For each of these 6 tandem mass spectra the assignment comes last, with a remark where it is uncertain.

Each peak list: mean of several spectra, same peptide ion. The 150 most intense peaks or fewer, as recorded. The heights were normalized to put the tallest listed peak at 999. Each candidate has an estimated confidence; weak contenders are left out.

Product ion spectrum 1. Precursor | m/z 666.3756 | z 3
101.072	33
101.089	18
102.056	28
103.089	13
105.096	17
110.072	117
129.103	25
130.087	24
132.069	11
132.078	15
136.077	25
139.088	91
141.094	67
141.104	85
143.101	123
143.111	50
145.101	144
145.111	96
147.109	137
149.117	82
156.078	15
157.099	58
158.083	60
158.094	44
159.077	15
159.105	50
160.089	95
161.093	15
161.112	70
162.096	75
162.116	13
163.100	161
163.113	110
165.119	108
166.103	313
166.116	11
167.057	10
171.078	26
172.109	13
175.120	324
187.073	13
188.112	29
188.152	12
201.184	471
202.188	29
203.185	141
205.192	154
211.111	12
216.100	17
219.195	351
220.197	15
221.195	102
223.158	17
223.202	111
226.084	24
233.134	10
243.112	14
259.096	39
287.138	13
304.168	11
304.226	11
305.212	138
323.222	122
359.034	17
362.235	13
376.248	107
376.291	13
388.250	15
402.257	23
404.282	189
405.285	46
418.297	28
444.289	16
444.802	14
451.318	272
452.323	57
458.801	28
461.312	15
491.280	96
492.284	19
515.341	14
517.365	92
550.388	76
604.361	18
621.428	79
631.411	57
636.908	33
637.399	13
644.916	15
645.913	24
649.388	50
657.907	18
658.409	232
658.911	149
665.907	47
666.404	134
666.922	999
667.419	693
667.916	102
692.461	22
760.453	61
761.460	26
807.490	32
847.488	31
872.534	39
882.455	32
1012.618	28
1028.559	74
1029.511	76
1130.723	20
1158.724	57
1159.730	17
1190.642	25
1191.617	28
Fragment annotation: 451.318 -> y1+ +K[+304.2054] | 550.388 -> y2+ +V | 621.428 -> y3+ +A | 692.461 -> y4+ +A | 807.490 -> y5+ +N[+0.9840] | 404.282 -> b1+ +[+304.2054]-V | 517.365 -> b2+ +I | 631.411 -> b3+ +N | 760.453 -> b4+ +E | 847.488 -> b5+ +S | 1190.642 -> b8+ +TNQ | 376.291 -> a1+ | 101.072 -> imm Q | 102.056 -> imm E | 305.212 -> cleaved tag | 405.285 -> b1+ iso1 | 452.323 -> y1+ iso1 | 761.460 -> b4+ iso1
Hits: {"[+304.2054]-VINESTNQN[+0.9840]AAVK[+304.2054]": 0.80, "[+304.2054]-VINESTN[+0.9840]QNAAVK[+304.2054]": 0.10}
The site of the modification is ambiguous.
Organism: Escherichia coli

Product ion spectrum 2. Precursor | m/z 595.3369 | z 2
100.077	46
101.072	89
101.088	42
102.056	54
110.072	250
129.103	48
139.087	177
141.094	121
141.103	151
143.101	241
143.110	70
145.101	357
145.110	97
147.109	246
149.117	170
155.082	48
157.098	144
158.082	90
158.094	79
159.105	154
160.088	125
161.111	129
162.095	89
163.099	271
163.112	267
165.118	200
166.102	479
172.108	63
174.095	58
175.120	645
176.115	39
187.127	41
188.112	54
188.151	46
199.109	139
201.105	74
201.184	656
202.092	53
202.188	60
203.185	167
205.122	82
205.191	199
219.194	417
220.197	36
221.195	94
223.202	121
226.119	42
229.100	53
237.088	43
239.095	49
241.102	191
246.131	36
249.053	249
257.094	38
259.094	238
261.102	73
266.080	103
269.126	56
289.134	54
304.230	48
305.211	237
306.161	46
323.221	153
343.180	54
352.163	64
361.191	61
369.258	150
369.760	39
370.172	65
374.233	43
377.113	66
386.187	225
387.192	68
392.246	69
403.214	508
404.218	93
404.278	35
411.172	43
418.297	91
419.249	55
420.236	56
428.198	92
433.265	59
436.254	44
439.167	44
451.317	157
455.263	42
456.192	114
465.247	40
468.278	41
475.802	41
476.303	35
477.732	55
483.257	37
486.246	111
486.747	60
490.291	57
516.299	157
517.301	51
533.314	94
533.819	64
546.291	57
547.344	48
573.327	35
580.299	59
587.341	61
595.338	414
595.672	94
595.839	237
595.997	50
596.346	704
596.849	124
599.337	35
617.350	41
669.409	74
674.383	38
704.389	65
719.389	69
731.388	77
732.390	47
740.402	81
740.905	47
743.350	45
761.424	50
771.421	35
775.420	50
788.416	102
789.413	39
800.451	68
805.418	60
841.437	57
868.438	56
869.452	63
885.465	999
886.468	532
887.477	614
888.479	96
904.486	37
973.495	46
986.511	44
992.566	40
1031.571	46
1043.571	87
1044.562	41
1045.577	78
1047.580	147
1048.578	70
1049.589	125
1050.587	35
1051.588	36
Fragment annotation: 175.120 -> y1+ +R | 306.161 -> y2+ +M | 403.214 -> y3+ +P | 516.299 -> y4+ +L | 617.350 -> y5+ +T | 731.388 -> y6+ +N | 788.416 -> y7+ +G | 573.327 -> b3+ +[+304.2054]-PGN | 674.383 -> b4+ +T | 158.094 -> y1-NH3+ | 289.134 -> y2-NH3+ | 386.187 -> y3-NH3+ | 599.337 -> y5-H2O+ | 595.338 -> parent++ | 305.211 -> cleaved tag | 387.192 -> y3-NH3+ iso1 | 404.218 -> y3+ iso1 | 517.301 -> y4+ iso1 | 595.839 -> parent++ iso1 | 732.390 -> y6+ iso1 | 789.413 -> y7+ iso1
Hits: {"[+304.2054]-PGNTLPMR": 0.90}
Organism: Escherichia coli

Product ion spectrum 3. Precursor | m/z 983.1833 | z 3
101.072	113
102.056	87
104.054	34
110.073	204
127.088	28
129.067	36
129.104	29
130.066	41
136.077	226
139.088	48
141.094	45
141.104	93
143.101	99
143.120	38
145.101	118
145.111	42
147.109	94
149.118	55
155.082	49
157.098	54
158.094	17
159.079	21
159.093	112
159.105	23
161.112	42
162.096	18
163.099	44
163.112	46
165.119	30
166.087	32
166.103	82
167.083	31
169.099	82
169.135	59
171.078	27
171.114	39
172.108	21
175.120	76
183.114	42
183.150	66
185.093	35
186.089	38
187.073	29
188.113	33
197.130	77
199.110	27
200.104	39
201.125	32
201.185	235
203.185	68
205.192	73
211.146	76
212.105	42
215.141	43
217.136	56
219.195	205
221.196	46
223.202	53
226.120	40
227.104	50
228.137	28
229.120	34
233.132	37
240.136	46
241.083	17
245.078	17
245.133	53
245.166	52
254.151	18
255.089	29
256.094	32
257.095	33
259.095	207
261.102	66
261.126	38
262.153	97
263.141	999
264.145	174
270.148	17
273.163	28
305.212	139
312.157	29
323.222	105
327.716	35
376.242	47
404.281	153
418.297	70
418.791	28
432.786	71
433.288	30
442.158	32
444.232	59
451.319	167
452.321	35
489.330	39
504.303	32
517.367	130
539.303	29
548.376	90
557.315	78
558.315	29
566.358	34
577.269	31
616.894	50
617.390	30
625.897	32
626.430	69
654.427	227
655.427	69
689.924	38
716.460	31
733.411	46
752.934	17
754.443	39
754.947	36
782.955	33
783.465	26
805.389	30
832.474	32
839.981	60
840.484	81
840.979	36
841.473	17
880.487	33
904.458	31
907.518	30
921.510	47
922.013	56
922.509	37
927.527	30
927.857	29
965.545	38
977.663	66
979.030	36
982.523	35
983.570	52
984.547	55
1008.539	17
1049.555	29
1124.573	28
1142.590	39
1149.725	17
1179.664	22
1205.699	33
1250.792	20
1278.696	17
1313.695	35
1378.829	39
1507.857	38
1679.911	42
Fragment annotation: 166.087 -> y1+ +F | 263.141 -> y2+ +P | 404.281 -> b1+ +[+304.2054]-V | 517.367 -> b2+ +L | 654.427 -> b3+ +H | 327.716 -> b3++ | 376.242 -> b4++ +P | 432.786 -> b5++ +L | 977.663 -> b6+ +L | 489.330 -> b6++ | 1149.725 -> b8+ +TA | 1250.792 -> b9+ +T | 625.897 -> b9++ | 1378.829 -> b10+ +Q | 689.924 -> b10++ | 1507.857 -> b11+ +E | 754.443 -> b11++ | 782.955 -> b12++ +G | 839.981 -> b13++ +N | 921.510 -> b14++ +Y | 979.030 -> b15++ +N[+0.9840] | 245.133 -> y2-H2O+ | 566.358 -> b8-H2O++ | 616.894 -> b9-H2O++ | 1049.555 -> b17-NH3++ | 1142.590 -> b19-NH3++ | 626.430 -> a3+ | 101.072 -> imm Q | 102.056 -> imm E | 110.073 -> imm H | 136.077 -> imm Y | 305.212 -> cleaved tag | 264.145 -> y2+ iso1 | 433.288 -> b5++ iso1 | 617.390 -> b9-H2O++ iso1 | 655.427 -> b3+ iso1 | 754.947 -> b11++ iso1 | 783.465 -> b12++ iso1 | 840.484 -> b13++ iso1 | 840.979 -> b13++ iso2 | 841.473 -> b13++ iso3 | 922.013 -> b14++ iso1 | 922.509 -> b14++ iso2
Hits: {"[+304.2054]-VLHPLLTATQEGNYN[+0.9840]GTEGISALPF": 0.95}
Organism: Escherichia coli

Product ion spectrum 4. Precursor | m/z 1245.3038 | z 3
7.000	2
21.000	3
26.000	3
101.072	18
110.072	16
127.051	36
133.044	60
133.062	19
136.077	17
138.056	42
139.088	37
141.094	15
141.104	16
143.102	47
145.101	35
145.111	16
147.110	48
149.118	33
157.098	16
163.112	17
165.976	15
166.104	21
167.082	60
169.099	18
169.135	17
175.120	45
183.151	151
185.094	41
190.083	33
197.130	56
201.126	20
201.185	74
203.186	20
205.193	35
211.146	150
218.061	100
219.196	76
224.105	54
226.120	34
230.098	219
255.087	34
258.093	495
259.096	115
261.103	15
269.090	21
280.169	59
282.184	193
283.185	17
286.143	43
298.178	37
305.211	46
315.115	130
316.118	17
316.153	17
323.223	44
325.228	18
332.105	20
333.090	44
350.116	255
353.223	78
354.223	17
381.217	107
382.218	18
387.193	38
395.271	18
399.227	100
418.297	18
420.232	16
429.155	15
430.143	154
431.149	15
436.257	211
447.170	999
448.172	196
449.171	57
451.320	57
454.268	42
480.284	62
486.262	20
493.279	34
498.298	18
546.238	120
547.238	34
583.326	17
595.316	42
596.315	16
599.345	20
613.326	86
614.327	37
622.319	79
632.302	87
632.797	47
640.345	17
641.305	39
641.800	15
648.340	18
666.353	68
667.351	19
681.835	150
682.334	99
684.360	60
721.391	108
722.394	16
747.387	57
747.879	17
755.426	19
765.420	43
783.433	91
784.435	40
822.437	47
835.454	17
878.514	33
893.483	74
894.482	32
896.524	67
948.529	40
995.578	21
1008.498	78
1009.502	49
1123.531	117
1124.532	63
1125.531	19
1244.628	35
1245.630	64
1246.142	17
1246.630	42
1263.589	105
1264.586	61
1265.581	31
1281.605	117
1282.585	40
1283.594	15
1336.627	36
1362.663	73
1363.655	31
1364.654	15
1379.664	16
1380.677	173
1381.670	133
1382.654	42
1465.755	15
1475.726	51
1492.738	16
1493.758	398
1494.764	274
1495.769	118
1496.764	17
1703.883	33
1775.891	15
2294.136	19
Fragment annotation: 133.062 -> y1+ +N | 190.083 -> y2+ +G | 350.116 -> y3+ +C[+57.0215] | 447.170 -> y4+ +P | 546.238 -> y5+ +V | 436.257 -> b1+ +[+304.2054]-M | 493.279 -> b2+ +G | 622.319 -> b3+ +E | 721.391 -> b4+ +V | 822.437 -> b5+ +T | 893.483 -> b6+ +A | 1008.498 -> b7+ +D | 1123.531 -> b8+ +D | 1281.605 -> b10+ +GT | 1380.677 -> b11+ +V | 1493.758 -> b12+ +L | 1703.883 -> b14+ +PI | 332.105 -> y3-H2O+ | 333.090 -> y3-NH3+ | 429.155 -> y4-H2O+ | 430.143 -> y4-NH3+ | 1263.589 -> b10-H2O+ | 1362.663 -> b11-H2O+ | 1465.755 -> a12+ | 141.104 -> internal AP-CO | 157.098 -> internal PS-CO | 167.082 -> internal PS-H2O | 169.099 -> internal AP | 169.135 -> internal VP-CO | 183.151 -> internal LP-CO | 185.094 -> internal PS | 197.130 -> internal VP | 201.126 -> internal VT | 211.146 -> internal LP | 218.061 -> internal C[+57.0215]G | 226.120 -> internal GAP | 230.098 -> internal PC[+57.0215]-CO | 258.093 -> internal PC[+57.0215] | 280.169 -> internal PSL-H2O | 282.184 -> internal PIA | 286.143 -> internal GEV | 298.178 -> internal PSL | 315.115 -> internal PC[+57.0215]G | 316.153 -> internal TVD | 353.223 -> internal PIAA | 387.193 -> internal GEVT | 395.271 -> internal LPIA | 399.227 -> internal PSLT | 454.268 -> internal PIAAT | 498.298 -> internal PSLTV | 613.326 -> internal PSLTVD | 133.044 -> imm C(cam) | 305.211 -> cleaved tag | 259.096 -> internal PC[+57.0215] iso1 | 283.185 -> internal PIA iso1 | 316.118 -> internal PC[+57.0215]G iso1 | 354.223 -> internal PIAA iso1 | 431.149 -> y4-NH3+ iso1 | 448.172 -> y4+ iso1 | 449.171 -> y4+ iso2 | 547.238 -> y5+ iso1 | 614.327 -> internal PSLTVD iso1 | 722.394 -> b4+ iso1 | 894.482 -> b6+ iso1 | 1009.502 -> b7+ iso1 | 1124.532 -> b8+ iso1 | 1125.531 -> b8+ iso2 | 1264.586 -> b10-H2O+ iso1 | 1265.581 -> b10-H2O+ iso2 | 1363.655 -> b11-H2O+ iso1 | 1364.654 -> b11-H2O+ iso2 | 1381.670 -> b11+ iso1 | 1382.654 -> b11+ iso2 | 1494.764 -> b12+ iso1 | 1495.769 -> b12+ iso2 | 1496.764 -> b12+ iso3
Hits: {"[+304.2054]-MGEVTADDGTVLPIAATFAGAPSLTVDAVIVPC[+57.0215]GN": 0.99}
Organism: Escherichia coli

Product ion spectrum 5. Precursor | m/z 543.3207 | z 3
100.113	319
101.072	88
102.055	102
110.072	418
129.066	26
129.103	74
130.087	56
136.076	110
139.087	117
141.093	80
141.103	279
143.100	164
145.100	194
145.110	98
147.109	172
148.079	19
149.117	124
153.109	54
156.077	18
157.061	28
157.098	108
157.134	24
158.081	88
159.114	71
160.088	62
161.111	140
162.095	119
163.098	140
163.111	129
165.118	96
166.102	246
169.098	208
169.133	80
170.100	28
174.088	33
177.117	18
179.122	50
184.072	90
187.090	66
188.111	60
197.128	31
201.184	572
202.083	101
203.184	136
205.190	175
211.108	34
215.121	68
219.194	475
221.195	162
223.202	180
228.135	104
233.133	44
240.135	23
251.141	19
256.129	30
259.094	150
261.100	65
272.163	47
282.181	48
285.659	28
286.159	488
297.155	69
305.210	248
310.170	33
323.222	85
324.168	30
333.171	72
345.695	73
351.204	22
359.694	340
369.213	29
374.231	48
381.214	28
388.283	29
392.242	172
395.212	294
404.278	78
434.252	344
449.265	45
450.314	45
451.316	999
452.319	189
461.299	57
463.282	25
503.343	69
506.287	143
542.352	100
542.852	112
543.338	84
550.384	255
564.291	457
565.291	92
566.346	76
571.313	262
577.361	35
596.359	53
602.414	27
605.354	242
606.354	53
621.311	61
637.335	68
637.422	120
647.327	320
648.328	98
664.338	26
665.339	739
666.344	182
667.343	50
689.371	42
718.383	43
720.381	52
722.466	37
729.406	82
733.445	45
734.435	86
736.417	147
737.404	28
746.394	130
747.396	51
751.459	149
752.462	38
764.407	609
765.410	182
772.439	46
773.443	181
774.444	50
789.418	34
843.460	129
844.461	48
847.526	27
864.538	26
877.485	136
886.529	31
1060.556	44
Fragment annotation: 451.316 -> y1+ +K[+304.2054] | 550.384 -> y2+ +V | 637.422 -> y3+ +S | 751.459 -> y4+ +N | 864.538 -> y5+ +L | 392.242 -> b1+ +[+304.2054]-S | 449.265 -> b2+ +G | 564.291 -> b3+ +D | 665.339 -> b4+ +T | 764.407 -> b5+ +V | 877.485 -> b6+ +L | 733.445 -> y4-H2O+ | 734.435 -> y4-NH3+ | 647.327 -> b4-H2O+ | 746.394 -> b5-H2O+ | 1060.556 -> b8-H2O+ | 637.335 -> a4+ | 736.417 -> a5+ | 305.210 -> cleaved tag | 452.319 -> y1+ iso1 | 565.291 -> b3+ iso1 | 648.328 -> b4-H2O+ iso1 | 666.344 -> b4+ iso1 | 667.343 -> b4+ iso2 | 747.396 -> b5-H2O+ iso1 | 752.462 -> y4+ iso1 | 765.410 -> b5+ iso1
Hits: {"[+304.2054]-SGDTVLNSVK[+304.2054]": 0.99}
Organism: Escherichia coli

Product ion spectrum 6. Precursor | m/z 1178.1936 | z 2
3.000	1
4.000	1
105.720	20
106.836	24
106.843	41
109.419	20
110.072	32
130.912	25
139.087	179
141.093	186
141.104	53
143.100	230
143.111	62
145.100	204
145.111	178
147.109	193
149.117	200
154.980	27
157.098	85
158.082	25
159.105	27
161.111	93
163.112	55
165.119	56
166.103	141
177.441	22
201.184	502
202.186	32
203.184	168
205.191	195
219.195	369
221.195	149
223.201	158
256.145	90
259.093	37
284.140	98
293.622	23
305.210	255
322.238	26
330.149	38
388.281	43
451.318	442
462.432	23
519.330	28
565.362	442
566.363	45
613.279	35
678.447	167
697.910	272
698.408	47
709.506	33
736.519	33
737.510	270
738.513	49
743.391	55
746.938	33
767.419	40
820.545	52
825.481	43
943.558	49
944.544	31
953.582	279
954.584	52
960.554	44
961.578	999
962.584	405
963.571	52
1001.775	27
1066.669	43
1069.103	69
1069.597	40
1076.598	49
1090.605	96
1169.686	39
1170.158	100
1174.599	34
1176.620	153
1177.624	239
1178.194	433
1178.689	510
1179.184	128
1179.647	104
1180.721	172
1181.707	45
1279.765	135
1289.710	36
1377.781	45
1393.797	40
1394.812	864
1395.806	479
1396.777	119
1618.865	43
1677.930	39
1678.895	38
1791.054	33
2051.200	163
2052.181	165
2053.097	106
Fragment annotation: 451.318 -> y1+ +K[+304.2054] | 565.362 -> y2+ +N | 678.447 -> y3+ +I | 961.578 -> y5+ +PW | 1076.598 -> y6+ +D | 1289.710 -> y8+ +NV | 1618.865 -> y11+ +TDL | 737.510 -> b1+ +[+304.2054]-K[+304.2054] | 953.582 -> b3+ +TD | 1066.669 -> b4+ +L | 1180.721 -> b5+ +N | 1279.765 -> b6+ +V | 1394.812 -> b7+ +D | 697.910 -> b7++ | 1677.930 -> b9+ +PW | 1791.054 -> b10+ +I | 944.544 -> y5-NH3+ | 820.545 -> b2-H2O+ | 1377.781 -> b7-NH3+ | 709.506 -> a1+ | 1169.686 -> parent-NH3++ | 1178.194 -> parent++ | 256.145 -> internal PW-CO | 284.140 -> internal PW | 305.210 -> cleaved tag | 566.363 -> y2+ iso1 | 698.408 -> b7++ iso1 | 738.513 -> b1+ iso1 | 954.584 -> b3+ iso1 | 962.584 -> y5+ iso1 | 963.571 -> y5+ iso2 | 1178.689 -> parent++ iso1 | 1179.184 -> parent++ iso2 | 1181.707 -> b5+ iso1 | 1395.806 -> b7+ iso1
Hits: {"[+304.2054]-K[+304.2054]TDLNVDPWINK[+304.2054]": 0.99}
Organism: Escherichia coli

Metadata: The sample was prepared from Escherichia coli. How were the ions fragmented? By HCD.